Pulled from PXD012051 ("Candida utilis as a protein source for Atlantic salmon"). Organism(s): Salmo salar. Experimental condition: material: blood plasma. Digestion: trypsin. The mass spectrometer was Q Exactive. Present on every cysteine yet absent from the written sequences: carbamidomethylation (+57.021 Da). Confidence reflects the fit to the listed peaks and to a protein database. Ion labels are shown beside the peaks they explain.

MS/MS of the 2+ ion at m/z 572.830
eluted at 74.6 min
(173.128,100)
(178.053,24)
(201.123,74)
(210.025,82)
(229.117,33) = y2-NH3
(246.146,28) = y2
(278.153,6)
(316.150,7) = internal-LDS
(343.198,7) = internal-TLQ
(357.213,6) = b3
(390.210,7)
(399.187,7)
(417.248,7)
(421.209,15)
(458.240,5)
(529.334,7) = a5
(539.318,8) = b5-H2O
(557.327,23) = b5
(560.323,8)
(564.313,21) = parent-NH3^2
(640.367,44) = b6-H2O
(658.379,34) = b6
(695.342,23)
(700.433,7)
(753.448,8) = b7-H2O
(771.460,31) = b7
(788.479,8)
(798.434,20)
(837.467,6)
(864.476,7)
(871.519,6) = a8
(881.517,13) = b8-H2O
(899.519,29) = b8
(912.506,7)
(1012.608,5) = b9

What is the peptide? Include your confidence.
  KLDSITLQIN (99%)

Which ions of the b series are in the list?
b3, b5, b6, b7, b8 and b9.

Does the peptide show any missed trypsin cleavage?
1; cleavage was missed after K1.

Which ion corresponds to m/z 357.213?
m/z 357.213 is assigned as b3, that is, the first 3 residues (KLD), charge 1+.

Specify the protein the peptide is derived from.
EGF-like domain-containing protein (LOC106606371, A0A1S3S0Q1), residues 112 to 121.